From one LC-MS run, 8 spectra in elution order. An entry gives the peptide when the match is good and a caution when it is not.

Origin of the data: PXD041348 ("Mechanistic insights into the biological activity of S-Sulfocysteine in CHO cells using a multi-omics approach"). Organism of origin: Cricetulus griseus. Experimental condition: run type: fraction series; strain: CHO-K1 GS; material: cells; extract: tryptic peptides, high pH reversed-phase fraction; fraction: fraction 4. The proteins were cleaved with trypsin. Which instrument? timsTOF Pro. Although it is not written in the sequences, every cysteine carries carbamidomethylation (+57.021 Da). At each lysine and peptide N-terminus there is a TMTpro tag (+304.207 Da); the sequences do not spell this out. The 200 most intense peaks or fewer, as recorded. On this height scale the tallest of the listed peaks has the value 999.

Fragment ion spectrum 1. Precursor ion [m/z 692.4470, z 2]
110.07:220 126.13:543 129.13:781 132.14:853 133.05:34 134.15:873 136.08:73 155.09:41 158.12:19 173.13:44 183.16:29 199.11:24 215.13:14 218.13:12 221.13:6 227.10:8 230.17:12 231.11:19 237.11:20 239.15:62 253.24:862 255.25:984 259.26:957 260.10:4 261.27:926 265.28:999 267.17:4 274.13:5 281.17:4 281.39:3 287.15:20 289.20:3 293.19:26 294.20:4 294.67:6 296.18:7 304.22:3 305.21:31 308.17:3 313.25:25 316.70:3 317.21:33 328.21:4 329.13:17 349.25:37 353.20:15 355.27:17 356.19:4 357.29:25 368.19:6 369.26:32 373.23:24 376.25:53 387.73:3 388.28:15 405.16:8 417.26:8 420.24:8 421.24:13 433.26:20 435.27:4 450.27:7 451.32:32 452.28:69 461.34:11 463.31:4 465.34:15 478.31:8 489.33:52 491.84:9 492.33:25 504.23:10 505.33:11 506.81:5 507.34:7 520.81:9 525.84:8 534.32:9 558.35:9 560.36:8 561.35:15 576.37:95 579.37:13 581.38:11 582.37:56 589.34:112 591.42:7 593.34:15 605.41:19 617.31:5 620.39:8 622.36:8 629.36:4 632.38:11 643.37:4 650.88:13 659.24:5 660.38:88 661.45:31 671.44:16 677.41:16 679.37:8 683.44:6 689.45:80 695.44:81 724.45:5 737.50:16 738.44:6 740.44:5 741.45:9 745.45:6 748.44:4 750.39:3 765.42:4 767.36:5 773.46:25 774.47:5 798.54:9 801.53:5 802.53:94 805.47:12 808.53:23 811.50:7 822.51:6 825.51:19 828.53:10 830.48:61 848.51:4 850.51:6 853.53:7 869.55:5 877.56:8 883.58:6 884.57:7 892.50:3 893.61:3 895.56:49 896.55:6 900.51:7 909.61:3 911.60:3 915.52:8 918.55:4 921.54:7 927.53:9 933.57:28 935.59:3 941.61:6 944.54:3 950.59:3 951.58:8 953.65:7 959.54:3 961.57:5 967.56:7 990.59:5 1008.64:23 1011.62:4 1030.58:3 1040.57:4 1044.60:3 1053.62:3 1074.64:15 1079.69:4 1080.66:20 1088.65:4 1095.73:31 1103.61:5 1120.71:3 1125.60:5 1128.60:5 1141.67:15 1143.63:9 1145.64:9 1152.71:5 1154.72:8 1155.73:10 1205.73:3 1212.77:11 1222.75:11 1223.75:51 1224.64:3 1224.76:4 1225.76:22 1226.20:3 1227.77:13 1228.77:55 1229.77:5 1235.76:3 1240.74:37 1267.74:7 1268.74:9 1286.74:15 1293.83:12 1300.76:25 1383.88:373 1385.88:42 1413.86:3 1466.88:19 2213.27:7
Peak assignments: 126.13 -> tag reporter, 129.13 -> tag reporter, 132.14 -> tag reporter, 134.15 -> tag reporter, 305.21 -> cleaved tag, 376.25 -> b1, 451.32 -> y1, 461.34 -> a2, 489.33 -> b2, 558.35 -> b3-H2O, 576.37 -> b3, 671.44 -> b4-H2O, 683.44 -> prec-H2O++, 689.45 -> b4, 695.44 -> y3, 802.53 -> b5, 808.53 -> y4, 877.56 -> y5-H2O, 895.56 -> y5, 933.57 -> b6, 1008.64 -> y6, 1383.88 -> prec
Putative peptide: AISILMK (favoured, 75%)

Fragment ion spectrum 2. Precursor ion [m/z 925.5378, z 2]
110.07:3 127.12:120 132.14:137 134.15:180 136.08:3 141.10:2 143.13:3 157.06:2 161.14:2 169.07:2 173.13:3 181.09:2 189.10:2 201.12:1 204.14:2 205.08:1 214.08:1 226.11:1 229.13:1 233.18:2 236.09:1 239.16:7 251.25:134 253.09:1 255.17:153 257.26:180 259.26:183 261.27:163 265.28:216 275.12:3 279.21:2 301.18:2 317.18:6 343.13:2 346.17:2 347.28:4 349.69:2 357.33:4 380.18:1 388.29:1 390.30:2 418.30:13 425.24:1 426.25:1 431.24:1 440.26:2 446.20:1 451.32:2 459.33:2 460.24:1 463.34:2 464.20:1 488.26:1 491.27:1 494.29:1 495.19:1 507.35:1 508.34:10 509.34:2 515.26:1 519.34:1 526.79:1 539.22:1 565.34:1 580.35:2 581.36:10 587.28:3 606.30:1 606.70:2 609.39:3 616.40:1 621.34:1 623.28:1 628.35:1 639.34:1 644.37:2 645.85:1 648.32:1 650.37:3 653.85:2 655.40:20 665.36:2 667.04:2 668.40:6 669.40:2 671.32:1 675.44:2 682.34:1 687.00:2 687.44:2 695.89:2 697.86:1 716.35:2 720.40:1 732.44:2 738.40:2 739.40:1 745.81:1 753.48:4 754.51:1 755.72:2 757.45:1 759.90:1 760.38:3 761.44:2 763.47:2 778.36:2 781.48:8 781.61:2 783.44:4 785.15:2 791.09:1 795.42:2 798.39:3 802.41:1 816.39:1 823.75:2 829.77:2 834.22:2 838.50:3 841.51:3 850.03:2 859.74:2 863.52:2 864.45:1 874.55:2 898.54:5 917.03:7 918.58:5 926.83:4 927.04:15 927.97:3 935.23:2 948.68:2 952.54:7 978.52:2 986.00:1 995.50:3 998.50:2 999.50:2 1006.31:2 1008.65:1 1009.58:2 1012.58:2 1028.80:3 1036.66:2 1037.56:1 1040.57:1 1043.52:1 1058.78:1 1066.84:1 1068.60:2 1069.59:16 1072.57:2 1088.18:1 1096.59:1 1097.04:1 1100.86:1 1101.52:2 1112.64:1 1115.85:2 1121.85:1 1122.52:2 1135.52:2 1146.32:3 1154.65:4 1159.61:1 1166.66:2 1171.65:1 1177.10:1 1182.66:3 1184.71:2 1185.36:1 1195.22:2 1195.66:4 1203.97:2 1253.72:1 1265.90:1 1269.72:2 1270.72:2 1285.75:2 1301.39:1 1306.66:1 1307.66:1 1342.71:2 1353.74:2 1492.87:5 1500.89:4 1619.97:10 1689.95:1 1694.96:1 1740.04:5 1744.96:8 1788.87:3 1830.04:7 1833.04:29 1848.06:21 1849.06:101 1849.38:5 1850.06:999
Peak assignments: 127.12 -> tag reporter, 132.14 -> tag reporter, 134.15 -> tag reporter, 136.08 -> imm Y, 390.30 -> a1, 418.30 -> b1, 451.32 -> y1, 508.34 -> y2, 509.34 -> y2 isotope, 526.79 -> y8-NH3++, 581.36 -> b2, 655.40 -> y3, 668.40 -> b3, 669.40 -> b3 isotope, 753.48 -> a4, 763.47 -> b4-H2O, 781.48 -> b4, 838.50 -> b5, 841.51 -> y5, 898.54 -> y6, 917.03 -> prec-NH3++, 952.54 -> b6, 1009.58 -> b7, 1012.58 -> y7, 1068.60 -> a8, 1069.59 -> y8, 1096.59 -> b8, 1182.66 -> y9, 1195.66 -> b9, 1269.72 -> y10, 1270.72 -> y10 isotope, 1342.71 -> b10, 1850.06 -> prec
Putative peptide: LYSIGNGSVFGK (probable, 90%)
Modified residues: only the fixed ones; Backbone bonds with an ion: 11 of 11; Taxon: Cricetulus griseus; Order not fixed by the main ion series: none

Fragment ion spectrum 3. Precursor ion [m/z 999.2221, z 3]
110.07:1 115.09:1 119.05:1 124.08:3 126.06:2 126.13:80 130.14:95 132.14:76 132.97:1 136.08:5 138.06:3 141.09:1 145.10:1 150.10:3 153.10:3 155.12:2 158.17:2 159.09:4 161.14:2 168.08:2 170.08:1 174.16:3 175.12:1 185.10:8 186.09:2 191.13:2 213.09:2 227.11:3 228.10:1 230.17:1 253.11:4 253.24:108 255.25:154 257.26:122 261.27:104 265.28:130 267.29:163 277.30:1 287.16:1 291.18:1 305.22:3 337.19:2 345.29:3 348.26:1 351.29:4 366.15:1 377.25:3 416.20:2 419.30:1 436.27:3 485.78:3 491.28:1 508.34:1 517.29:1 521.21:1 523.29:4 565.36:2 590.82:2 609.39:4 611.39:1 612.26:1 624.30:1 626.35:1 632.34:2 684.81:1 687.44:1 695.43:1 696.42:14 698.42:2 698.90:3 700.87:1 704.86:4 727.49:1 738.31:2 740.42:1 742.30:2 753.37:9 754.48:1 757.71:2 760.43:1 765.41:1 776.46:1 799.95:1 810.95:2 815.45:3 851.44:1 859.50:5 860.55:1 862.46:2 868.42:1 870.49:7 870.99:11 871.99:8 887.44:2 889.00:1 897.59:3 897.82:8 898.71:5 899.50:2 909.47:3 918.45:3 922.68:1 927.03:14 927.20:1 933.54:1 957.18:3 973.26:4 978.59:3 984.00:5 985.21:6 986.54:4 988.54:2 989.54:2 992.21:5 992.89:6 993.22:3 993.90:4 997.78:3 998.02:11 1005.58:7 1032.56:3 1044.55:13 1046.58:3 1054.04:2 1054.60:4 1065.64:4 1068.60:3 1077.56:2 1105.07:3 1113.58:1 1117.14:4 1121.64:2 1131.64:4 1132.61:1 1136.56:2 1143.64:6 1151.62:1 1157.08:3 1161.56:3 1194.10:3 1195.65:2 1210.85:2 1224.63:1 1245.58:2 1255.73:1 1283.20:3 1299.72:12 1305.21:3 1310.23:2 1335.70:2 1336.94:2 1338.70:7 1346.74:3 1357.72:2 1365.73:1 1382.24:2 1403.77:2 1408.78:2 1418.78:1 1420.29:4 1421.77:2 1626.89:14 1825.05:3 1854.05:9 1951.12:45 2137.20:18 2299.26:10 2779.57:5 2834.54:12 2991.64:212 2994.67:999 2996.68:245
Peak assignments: 126.13 -> tag reporter, 130.14 -> tag reporter, 132.14 -> tag reporter, 136.08 -> imm Y, 348.26 -> a1, 491.28 -> b2, 508.34 -> y2, 609.39 -> y3, 696.42 -> y4, 698.90 -> b7++, 753.37 -> b4, 859.50 -> y5, 870.49 -> b10++, 870.99 -> b10++ isotope, 927.03 -> b11++, 1044.55 -> y7, 1143.64 -> y8, 1299.72 -> b6, 1626.89 -> b9, 2137.20 -> b14
Putative peptide: ADFDNKPMVLLVGQYSTGK (probable, 90%)
Modified residues: only the fixed ones; Backbone bonds with an ion: 12 of 18; Order not fixed by the main ion series: A1-D2, F3-D4, N5-K6, M8-V9, G13-Q14, G18-K19

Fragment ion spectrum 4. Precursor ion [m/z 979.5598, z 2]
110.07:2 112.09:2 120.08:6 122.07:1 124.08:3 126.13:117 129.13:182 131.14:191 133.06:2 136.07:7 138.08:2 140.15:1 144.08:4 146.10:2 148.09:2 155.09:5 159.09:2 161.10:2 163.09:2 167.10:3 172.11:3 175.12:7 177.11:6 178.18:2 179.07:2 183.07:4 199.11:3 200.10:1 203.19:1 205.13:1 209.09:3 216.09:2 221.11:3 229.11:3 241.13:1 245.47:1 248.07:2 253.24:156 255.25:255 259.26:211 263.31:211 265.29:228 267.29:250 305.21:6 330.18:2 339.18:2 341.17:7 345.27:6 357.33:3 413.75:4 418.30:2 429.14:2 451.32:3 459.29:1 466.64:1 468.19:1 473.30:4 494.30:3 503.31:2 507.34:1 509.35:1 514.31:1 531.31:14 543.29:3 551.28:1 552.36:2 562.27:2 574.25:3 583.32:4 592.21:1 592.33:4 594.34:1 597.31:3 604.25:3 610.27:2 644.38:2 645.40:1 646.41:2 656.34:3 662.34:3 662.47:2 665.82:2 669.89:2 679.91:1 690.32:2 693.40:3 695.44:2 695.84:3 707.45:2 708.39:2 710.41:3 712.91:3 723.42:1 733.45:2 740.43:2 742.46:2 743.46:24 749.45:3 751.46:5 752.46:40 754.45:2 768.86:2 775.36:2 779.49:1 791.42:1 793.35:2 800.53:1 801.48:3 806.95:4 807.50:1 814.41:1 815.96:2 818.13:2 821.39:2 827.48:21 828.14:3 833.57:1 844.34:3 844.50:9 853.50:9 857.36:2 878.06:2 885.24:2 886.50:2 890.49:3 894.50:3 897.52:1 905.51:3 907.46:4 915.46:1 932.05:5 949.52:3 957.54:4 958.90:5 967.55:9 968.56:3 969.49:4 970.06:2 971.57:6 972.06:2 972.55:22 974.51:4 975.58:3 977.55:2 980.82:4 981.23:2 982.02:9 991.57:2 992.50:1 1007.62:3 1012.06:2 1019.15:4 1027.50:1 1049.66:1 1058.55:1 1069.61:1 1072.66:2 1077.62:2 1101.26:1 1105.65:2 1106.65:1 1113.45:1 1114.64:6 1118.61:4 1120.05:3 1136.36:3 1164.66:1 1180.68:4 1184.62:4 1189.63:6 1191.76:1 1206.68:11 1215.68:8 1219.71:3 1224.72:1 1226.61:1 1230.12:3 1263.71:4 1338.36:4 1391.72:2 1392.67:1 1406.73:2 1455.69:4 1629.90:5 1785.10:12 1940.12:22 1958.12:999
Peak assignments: 120.08 -> imm F, 126.13 -> tag reporter, 129.13 -> tag reporter, 131.14 -> tag reporter, 451.32 -> y1, 503.31 -> a2, 531.31 -> b2, 743.46 -> b4, 752.46 -> y4, 844.50 -> b5, 853.50 -> y5, 967.55 -> y6, 968.56 -> y6 isotope, 991.57 -> b6, 1189.63 -> b8-NH3, 1206.68 -> b8, 1215.68 -> y8, 1958.12 -> prec
Putative peptide: PELVTFNTPFGK (probable, 85%)
Modified residues: only the fixed ones; Backbone bonds with an ion: 7 of 11; Taxon: Cricetulus griseus; Order not fixed by the main ion series: P1-E2, L3-V4, P9-G11

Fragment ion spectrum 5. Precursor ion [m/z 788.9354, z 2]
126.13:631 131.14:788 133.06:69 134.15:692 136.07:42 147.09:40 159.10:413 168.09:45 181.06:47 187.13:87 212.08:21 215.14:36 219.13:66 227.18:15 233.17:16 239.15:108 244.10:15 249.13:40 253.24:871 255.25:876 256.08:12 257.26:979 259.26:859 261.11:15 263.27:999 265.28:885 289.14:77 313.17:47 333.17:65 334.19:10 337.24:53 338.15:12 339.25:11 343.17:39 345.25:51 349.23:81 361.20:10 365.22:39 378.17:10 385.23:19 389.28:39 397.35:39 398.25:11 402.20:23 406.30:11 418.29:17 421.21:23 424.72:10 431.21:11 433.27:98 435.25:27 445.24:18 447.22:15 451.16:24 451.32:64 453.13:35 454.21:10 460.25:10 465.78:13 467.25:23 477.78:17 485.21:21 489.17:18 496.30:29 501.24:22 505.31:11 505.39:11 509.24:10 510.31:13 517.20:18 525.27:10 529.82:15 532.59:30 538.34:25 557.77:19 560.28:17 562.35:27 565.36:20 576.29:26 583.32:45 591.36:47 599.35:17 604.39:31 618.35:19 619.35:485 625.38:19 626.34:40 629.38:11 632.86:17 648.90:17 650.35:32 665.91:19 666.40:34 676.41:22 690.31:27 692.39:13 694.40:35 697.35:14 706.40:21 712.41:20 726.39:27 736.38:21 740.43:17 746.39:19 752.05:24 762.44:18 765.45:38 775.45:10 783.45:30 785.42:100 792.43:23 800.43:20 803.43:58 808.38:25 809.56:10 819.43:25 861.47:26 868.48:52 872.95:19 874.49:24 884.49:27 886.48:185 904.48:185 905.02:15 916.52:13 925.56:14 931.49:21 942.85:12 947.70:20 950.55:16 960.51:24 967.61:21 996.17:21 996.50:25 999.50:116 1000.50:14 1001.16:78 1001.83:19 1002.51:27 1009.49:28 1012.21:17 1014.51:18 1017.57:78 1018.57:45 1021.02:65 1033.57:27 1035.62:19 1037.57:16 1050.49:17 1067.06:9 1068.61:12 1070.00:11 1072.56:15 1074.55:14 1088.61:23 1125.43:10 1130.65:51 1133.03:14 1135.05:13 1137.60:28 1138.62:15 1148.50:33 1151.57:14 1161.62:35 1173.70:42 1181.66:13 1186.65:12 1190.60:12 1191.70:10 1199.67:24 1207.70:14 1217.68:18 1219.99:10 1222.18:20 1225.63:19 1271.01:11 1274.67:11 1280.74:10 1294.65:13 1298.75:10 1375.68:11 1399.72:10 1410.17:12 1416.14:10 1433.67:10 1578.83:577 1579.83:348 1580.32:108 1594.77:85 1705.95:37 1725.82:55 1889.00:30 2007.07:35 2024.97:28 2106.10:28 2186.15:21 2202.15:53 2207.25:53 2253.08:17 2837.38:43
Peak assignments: 126.13 -> tag reporter, 131.14 -> tag reporter, 134.15 -> tag reporter, 433.27 -> b2, 447.22 -> y4, 591.36 -> a3, 619.35 -> b3, 785.42 -> b5-H2O, 803.43 -> b5, 861.47 -> y8, 886.48 -> b6-H2O, 904.48 -> b6, 1017.57 -> b7, 1018.57 -> b7 isotope, 1130.65 -> b8, 1199.67 -> b9-H2O, 1217.68 -> b9, 1298.75 -> b10-H2O
Putative peptide: GAWPSTLLSVQN (favoured, 80%)

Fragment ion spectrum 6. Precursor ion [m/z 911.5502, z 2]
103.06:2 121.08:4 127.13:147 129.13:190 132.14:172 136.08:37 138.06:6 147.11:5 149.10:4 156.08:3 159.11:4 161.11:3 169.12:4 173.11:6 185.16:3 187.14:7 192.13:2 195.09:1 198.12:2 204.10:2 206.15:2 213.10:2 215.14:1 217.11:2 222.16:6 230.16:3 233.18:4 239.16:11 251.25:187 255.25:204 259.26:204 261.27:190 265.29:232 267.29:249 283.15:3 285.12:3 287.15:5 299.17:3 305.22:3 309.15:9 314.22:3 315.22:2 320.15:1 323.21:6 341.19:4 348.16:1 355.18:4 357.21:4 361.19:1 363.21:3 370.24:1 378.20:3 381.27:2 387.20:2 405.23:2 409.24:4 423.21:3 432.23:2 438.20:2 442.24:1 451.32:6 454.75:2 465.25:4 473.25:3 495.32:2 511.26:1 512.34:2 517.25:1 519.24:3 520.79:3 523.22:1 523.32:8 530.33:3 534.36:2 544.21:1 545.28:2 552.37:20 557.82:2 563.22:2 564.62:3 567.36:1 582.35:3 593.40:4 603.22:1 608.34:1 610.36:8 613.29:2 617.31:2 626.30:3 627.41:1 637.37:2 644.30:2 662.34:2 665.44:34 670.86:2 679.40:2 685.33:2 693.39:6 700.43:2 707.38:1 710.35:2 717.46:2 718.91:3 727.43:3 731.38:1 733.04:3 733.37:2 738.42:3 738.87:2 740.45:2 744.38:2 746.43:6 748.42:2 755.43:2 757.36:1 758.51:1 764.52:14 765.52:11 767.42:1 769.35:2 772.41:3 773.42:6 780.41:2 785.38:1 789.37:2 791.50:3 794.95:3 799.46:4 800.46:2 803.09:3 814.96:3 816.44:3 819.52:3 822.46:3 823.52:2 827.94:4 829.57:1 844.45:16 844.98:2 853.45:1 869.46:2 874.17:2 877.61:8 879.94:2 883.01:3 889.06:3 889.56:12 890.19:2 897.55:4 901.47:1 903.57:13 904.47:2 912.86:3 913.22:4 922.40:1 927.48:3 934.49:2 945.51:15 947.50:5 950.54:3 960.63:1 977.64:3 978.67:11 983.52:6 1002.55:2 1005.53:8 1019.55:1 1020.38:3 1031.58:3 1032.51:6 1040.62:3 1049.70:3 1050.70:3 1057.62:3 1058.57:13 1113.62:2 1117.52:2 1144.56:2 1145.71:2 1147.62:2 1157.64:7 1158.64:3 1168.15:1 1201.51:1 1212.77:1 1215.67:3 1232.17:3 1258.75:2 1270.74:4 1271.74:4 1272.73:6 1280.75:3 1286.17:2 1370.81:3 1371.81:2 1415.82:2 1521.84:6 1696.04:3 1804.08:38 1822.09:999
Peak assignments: 127.13 -> tag reporter, 129.13 -> tag reporter, 132.14 -> tag reporter, 136.08 -> imm Y, 451.32 -> y1, 495.32 -> a2, 523.32 -> b2, 534.36 -> y2-H2O, 552.37 -> y2, 582.35 -> a3, 610.36 -> b3, 665.44 -> y3, 764.52 -> y4, 765.52 -> y4 isotope, 773.42 -> b4, 844.45 -> b5, 877.61 -> y5, 927.48 -> b6-H2O, 945.51 -> b6, 960.63 -> y6-H2O, 978.67 -> y6, 1049.70 -> y7, 1050.70 -> y7 isotope, 1058.57 -> b7, 1157.64 -> b8, 1158.64 -> b8 isotope, 1212.77 -> y8, 1270.74 -> b9, 1271.74 -> b9 isotope, 1370.81 -> y10, 1371.81 -> y10 isotope, 1822.09 -> prec
Putative peptide: FASYATIVLTK (probable, 90%)
Modified residues: only the fixed ones; Backbone bonds with an ion: 10 of 10; Order not fixed by the main ion series: none

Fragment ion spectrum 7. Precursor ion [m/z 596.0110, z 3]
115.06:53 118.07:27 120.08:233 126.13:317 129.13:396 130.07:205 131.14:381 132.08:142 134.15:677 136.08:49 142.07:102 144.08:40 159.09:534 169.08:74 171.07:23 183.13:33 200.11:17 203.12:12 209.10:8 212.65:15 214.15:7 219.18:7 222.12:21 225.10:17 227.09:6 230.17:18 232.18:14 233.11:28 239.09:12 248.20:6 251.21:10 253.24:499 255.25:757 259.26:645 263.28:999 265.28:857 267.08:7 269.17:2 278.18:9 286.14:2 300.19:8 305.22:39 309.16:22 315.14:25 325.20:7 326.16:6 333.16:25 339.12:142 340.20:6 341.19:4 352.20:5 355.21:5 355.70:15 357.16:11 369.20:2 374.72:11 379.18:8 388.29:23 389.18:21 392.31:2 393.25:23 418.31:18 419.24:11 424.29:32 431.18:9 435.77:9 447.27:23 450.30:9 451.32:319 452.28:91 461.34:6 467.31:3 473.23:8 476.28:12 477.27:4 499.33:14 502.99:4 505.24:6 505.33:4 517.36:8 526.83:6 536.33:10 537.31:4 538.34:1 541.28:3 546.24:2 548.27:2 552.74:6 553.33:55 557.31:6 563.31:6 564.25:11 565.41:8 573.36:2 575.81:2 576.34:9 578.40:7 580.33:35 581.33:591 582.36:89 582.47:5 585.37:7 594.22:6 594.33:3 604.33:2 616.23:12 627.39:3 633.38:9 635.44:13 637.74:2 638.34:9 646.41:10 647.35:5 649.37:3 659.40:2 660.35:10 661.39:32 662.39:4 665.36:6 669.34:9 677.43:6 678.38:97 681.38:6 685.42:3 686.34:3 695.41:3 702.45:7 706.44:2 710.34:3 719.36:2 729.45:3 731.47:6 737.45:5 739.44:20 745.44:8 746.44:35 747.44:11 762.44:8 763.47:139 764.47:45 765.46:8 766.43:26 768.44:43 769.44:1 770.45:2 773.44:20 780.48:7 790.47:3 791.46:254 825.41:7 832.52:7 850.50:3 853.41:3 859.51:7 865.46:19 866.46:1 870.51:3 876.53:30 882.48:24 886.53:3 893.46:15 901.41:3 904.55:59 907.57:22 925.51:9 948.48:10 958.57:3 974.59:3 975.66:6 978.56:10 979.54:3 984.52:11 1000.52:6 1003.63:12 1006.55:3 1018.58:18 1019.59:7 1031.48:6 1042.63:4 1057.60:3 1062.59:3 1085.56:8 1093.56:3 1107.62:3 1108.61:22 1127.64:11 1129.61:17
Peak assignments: 120.08 -> imm F, 126.13 -> tag reporter, 129.13 -> tag reporter, 131.14 -> tag reporter, 134.15 -> tag reporter, 159.09 -> imm W, 305.22 -> cleaved tag, 424.29 -> a1, 451.32 -> y1, 452.28 -> b1, 553.33 -> a2, 563.31 -> b2-H2O, 581.33 -> b2, 582.36 -> y2, 678.38 -> b3, 763.47 -> a4, 764.47 -> a4 isotope, 768.44 -> y3, 769.44 -> y3 isotope, 773.44 -> b4-H2O, 791.46 -> b4, 865.46 -> y4-NH3, 866.46 -> y4-NH3 isotope, 882.48 -> y4, 886.53 -> b5-H2O, 904.55 -> b5, 1018.58 -> b6, 1019.59 -> b6 isotope
Putative peptide: FEPLLNWMK (secure, 99%)
Modified residues: only the fixed ones; Backbone bonds with an ion: 8 of 8; Taxon: Cricetulus griseus; Order not fixed by the main ion series: none

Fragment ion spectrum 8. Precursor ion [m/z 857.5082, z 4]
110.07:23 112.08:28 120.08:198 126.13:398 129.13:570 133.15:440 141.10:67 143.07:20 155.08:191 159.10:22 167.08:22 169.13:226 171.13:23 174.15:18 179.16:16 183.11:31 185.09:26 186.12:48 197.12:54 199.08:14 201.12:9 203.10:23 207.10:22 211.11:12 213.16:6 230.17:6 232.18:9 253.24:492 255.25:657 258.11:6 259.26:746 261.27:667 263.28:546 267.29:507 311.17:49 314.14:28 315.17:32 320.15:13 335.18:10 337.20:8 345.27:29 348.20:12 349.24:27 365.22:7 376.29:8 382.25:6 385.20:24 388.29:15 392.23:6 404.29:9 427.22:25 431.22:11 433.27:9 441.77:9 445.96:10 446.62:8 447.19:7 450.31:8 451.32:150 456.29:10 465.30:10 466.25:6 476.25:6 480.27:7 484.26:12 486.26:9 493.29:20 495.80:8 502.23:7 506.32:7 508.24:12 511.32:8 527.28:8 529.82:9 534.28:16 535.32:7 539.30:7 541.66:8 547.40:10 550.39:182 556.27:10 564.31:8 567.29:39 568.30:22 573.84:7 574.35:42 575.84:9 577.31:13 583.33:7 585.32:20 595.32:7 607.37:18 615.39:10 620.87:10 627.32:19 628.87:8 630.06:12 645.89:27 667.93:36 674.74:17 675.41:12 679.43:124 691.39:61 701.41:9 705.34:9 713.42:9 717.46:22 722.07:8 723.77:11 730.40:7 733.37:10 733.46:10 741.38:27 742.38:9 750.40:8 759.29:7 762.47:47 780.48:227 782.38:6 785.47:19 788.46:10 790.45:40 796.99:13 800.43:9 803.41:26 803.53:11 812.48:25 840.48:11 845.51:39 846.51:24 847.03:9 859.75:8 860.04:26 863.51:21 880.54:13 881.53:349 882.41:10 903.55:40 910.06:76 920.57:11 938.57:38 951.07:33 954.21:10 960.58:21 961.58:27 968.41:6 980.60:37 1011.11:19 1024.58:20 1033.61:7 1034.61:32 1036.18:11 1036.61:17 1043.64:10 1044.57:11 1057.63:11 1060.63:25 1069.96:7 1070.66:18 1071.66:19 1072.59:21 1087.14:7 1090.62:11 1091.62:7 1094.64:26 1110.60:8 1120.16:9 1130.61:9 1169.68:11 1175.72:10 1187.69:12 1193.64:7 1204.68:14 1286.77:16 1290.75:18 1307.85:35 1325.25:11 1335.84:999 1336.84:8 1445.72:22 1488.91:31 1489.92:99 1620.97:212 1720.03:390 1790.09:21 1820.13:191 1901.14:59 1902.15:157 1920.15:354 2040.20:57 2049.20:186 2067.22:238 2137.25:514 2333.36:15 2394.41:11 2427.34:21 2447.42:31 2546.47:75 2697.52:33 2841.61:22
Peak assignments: 110.07 -> imm H, 126.13 -> tag reporter, 129.13 -> tag reporter, 133.15 -> tag reporter, 376.29 -> a1, 404.29 -> b1, 451.32 -> y1, 691.39 -> y13+++, 717.46 -> b4, 762.47 -> y7++, 845.51 -> y9-H2O++, 860.04 -> b14++, 903.55 -> b15++, 1036.61 -> y13++, 1620.97 -> y8, 2040.20 -> b17
Putative peptide: VALEGLRPTIPPGISPHVCKLMK picked at isotope +1 (outside chance, 25%)